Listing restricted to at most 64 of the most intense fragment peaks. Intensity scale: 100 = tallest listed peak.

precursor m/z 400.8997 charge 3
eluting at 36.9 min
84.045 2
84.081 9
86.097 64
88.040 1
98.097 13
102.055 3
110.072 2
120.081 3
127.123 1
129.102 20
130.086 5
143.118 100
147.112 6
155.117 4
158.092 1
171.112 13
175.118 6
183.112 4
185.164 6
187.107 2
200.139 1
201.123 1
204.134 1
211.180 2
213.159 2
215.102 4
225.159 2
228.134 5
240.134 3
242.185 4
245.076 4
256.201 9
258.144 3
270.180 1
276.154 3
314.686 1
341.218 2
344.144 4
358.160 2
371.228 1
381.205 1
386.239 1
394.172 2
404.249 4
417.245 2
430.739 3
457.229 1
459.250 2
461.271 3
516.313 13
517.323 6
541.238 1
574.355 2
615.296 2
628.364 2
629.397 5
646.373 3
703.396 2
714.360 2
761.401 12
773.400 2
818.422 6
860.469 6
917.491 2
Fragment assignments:
| m/z | ion |
|---|---|
| 84.045 | imm. E-H2O |
| 84.081 | imm. K-NH3 |
| 86.097 | imm. L/I |
| 88.040 | imm. D |
| 102.055 | imm. E |
| 129.102 | y1-H2O |
| 130.086 | y1-NH3 |
| 143.118 | a1 |
| 147.112 | y1 |
| 171.112 | b1 |
| 185.164 | internal LV-CO |
| 187.107 | internal VD-CO |
| 200.139 | a2 |
| 213.159 | internal LV |
| 215.102 | internal VD |
| 228.134 | b2 |
| 242.185 | internal LK |
| 245.076 | internal DE |
| 258.144 | y2-H2O |
| 270.180 | internal GLV |
| 276.154 | y2 |
| 314.686 | y5-H2O 2+ |
| 341.218 | b3 |
| 344.144 | internal VDE |
| 358.160 | internal DEL |
| 371.228 | internal ELK |
| 381.205 | y6 2+ |
| 386.239 | y3-H2O |
| 404.249 | y3 |
| 430.739 | y7 2+ |
| 457.229 | internal LVDE |
| 628.364 | y5-H2O |
| 646.373 | y5 |
| 761.401 | y6 |
| 860.469 | y7 |
Rank 1: [Carbamidomethyl]-IGLVDELKEK (prob. 85%)
Chemical formula: C53H93N13O18; Monoisotopic mass: 1199.6762 Da; Matched intensity: 75%; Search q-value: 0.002; Source protein: Acetyl-coa carboxylase (ACC1, B7G7S4); Location: 1527-1536; Measured neutral mass: 1199.677 Da; Order taken from the database: E6-L7

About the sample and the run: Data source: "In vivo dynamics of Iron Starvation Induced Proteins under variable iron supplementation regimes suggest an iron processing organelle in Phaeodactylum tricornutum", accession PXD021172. Organism: Phaeodactylum tricornutum. Peptides were generated by digestion with trypsin. Run on Q Exactive Plus.